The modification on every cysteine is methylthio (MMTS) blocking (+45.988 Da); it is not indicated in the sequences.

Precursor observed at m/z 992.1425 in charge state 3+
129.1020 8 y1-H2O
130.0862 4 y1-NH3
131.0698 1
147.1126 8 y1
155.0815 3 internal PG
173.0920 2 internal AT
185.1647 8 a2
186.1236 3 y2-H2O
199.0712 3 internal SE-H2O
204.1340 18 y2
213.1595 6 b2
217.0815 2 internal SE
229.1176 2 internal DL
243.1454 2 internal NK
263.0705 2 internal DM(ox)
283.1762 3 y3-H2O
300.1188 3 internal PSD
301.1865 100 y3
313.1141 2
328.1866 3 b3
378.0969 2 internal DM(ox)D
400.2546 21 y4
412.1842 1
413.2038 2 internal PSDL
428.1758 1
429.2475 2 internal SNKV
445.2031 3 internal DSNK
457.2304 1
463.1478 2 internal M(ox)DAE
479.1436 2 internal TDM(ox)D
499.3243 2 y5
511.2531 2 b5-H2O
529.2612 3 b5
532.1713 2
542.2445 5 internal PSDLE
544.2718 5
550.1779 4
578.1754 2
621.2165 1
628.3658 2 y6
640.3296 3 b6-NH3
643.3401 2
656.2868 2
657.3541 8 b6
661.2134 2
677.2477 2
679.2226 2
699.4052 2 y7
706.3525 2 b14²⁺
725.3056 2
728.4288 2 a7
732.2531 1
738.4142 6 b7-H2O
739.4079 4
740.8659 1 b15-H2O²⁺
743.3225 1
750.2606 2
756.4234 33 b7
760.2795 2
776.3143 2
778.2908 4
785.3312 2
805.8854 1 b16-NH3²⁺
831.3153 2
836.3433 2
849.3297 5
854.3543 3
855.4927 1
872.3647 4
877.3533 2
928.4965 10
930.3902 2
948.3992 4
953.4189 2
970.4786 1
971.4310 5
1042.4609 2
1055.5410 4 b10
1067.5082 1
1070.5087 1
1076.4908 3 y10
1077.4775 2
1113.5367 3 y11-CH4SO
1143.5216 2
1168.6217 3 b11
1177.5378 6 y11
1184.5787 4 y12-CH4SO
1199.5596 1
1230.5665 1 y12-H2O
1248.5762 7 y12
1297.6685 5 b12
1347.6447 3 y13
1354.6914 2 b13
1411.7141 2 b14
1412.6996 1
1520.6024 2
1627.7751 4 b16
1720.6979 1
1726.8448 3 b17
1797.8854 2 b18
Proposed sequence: LVDSNKVPSDLEGGSEVATDM(ox)DAEVVPGK, probability 99%
Modified residues: oxidation on M21; Precursor mass error: -2.3 ppm; Backbone bonds with an ion: 21 of 28; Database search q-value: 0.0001; From protein: Uncharacterized protein (AXG93_1823s1020, A0A176VWK6); Position in protein: 1442-1470; Organism: Marchantia polymorpha; Stretches of unproven order: L1-V2, S4-N5, P8-D10, S15-E16, D20-D22

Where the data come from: Organism: Marchantia polymorpha. The proteins had been digested by trypsin. Acquisition details: instrument Orbitrap Exploris 480, fragmentation HCD.